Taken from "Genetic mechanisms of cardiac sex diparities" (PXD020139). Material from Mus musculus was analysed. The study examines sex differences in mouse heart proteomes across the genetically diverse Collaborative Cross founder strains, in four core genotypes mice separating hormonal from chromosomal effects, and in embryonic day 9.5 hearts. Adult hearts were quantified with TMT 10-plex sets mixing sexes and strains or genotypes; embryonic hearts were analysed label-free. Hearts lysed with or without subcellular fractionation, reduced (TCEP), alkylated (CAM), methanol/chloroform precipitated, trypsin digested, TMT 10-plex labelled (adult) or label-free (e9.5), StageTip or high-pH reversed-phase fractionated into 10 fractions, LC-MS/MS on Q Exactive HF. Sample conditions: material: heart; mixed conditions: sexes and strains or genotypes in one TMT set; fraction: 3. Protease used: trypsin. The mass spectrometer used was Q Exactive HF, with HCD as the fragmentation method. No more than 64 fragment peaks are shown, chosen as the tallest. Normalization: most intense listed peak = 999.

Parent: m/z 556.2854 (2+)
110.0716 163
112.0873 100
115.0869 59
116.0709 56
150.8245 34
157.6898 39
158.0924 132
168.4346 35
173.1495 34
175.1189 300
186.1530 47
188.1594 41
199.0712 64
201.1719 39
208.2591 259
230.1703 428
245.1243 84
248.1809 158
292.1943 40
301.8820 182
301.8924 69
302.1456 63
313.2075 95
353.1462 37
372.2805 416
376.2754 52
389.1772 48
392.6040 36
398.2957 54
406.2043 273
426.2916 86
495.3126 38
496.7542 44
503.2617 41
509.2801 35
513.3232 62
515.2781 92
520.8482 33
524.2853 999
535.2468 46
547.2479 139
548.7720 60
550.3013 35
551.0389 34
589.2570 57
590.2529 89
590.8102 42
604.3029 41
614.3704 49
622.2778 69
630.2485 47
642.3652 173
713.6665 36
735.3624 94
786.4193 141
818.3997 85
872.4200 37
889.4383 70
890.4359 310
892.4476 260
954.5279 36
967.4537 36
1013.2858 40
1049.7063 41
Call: (+229.16)-M(+15.99)ISESGSR
Chance of being right: 99%
Mods: a TMT 6/10/11-plex tag on the N-terminus and oxidation on M1
Mass error: +1.8 ppm
Intensity explained: 45%
Bond coverage: 5 of 7
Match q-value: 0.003
From protein: Catenin alpha-3 (Ctnna3, Q65CL1)
Taxon: Mus musculus
Order not fixed by the main ion series: S5-S7
Identified fragments: 112.0873 -> imm R-NH3, 158.0924 -> y1-NH3+, 175.1189 -> y1+, 230.1703 -> cleaved tag, 245.1243 -> y2-NH3+, 302.1456 -> y3-NH3+, 389.1772 -> y4-NH3+, 406.2043 -> y4+, 426.2916 -> b2-CH4SO+, 513.3232 -> b3-CH4SO+, 524.2853 -> precursor-CH4SO++, 535.2468 -> y5+, 622.2778 -> y6+, 642.3652 -> b4-CH4SO+, 735.3624 -> y7+, 786.4193 -> b6-CH4SO+